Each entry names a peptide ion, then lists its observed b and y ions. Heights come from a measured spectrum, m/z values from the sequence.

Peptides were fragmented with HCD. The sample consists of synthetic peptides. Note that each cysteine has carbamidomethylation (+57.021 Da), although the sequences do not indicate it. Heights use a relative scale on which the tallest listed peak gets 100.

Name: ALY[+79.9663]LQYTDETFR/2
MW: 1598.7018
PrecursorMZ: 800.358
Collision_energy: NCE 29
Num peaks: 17
175.119 4 y1
185.128 19 b2
322.187 4 y2
423.235 8 y3
428.158 100 b3
530.241 1 y8++
541.242 24 b4
552.278 13 y4
667.305 14 y5
669.301 12 b5
764.840 2 y11++
768.352 43 y6
832.364 4 b6
931.416 77 y7
1059.474 51 y8
1172.558 43 y9
1415.588 22 y10

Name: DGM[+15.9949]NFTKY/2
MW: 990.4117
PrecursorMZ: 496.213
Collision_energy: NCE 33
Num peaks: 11
173.056 13 b2
182.081 100 y1
310.176 81 y2
320.091 37 b3
411.224 32 y3
434.134 5 b4
558.292 15 y4
581.202 14 b5
672.335 29 y5
682.250 6 b6
819.371 7 y6

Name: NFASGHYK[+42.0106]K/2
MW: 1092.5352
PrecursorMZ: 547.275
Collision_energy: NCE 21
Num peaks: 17
147.113 13 y1
262.119 63 b2
317.218 5 y2
333.156 28 b3
381.201 2 y6++
416.719 31 y7++
420.188 10 b4
474.222 3 b8++
480.282 9 y3
490.253 29 y8++
614.268 5 b6
617.341 6 y4
674.362 20 y5
761.394 59 y6
777.331 6 b7
832.431 100 y7
947.437 16 b8

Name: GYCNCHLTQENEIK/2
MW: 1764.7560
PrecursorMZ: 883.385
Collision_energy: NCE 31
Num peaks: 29
147.113 60 y1
221.092 14 b2
260.197 69 y2
381.123 33 b3
389.239 7 y3
495.166 12 b4
503.282 33 y4
556.291 7 y9++
632.325 23 y5
636.306 14 y10++
655.196 15 b5
689.269 7 b11++
693.328 21 y11++
753.790 49 b12++
760.384 26 y6
773.343 56 y12++
792.255 51 b6
854.875 13 y13++
861.431 100 y7
905.339 65 b7
974.515 60 y8
1006.387 33 b8
1111.574 62 y9
1134.446 24 b9
1263.488 33 b10
1271.605 25 y10
1377.531 19 b11
1385.648 17 y11
1506.574 44 b12

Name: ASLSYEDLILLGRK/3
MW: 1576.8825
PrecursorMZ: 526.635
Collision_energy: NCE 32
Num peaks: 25
147.113 3 y1
159.076 27 b2
237.163 2 y4++
272.160 2 b3
293.705 4 y5++
303.214 3 y2
350.247 2 y6++
359.193 3 b4
360.235 37 y3
406.789 5 y7++
464.303 7 y8++
473.319 41 y4
528.824 18 y9++
586.404 78 y5
610.356 41 y10++
653.872 100 y11++
699.488 37 y6
710.414 28 y12++
753.930 11 y13++
766.325 1 b7
812.572 14 y7
927.599 20 y8
1056.641 16 y9
1219.704 4 y10
1306.737 4 y11

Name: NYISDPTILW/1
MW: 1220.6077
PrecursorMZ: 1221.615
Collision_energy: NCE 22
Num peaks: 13
278.114 3 b2
391.198 6 b3
478.230 2 b4
593.257 13 b5
629.366 70 y5
690.309 2 b6
744.393 9 y6
791.357 15 b7
831.425 13 y7
904.441 100 b8
944.509 6 y8
1017.525 100 b9
1107.572 2 y9

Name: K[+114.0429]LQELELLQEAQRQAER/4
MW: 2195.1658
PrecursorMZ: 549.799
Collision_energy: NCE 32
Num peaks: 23
175.119 10 y1
307.169 1 b4++
330.183 2 y5++
356.229 8 b2
363.711 1 b5++
375.199 1 y3
394.212 3 y6++
410.218 3 y10+++
428.232 2 b6++
429.731 13 y7++
484.288 9 b3
494.252 27 y8++
503.257 2 y4
558.281 100 y9++
613.330 29 b4
614.823 92 y10++
671.365 78 y11++
726.414 14 b5
735.887 55 y12++
792.429 8 y13++
855.457 27 b6
856.950 4 y14++
968.541 12 b7

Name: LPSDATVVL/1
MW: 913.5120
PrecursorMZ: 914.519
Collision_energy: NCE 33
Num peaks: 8
211.144 46 b2
298.176 31 b3
413.203 90 b4
484.240 77 b5
585.288 100 b6
684.356 72 b7
783.425 21 b8
801.435 18 y8

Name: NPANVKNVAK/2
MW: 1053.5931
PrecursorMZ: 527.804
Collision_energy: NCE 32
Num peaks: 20
147.113 17 y1
212.103 19 b2
218.150 13 y2
283.140 12 b3
317.218 3 y3
386.737 3 y7++
397.183 6 b4
422.256 15 y8++
431.261 9 y4
470.782 100 y9++
496.251 6 b5
559.356 14 y5
624.346 2 b6
658.425 11 y6
738.389 4 b7
772.468 35 y7
837.458 5 b8
843.505 19 y8
908.495 5 b9
940.557 4 y9

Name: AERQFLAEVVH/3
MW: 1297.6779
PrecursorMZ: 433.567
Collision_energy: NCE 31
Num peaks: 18
156.077 100 y1
201.087 20 b2
243.127 3 b4++
255.145 31 y2
277.650 2 y5++
316.661 6 b5++
354.214 11 y3
357.188 8 b3
483.256 14 y4
485.247 18 b4
522.777 4 b9++
549.806 2 y9++
554.293 39 y5
614.328 2 y10++
632.315 46 b5
667.377 3 y6
745.399 9 b6
816.436 2 b7

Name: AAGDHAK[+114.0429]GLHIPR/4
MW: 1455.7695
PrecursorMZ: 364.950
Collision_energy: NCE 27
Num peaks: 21
143.081 11 b2
175.119 7 y1
261.661 24 y4++
272.172 39 y2
318.203 2 y5++
346.714 4 y6++
381.556 37 y9+++
385.256 30 y3
419.899 28 y10+++
438.906 79 y11+++
462.585 100 y12+++
467.783 11 y7++
503.301 26 y8++
522.315 26 y4
536.768 2 b10++
571.831 12 y9++
629.344 5 y10++
635.399 3 y5
657.855 5 y11++
692.420 11 y6
934.558 1 y7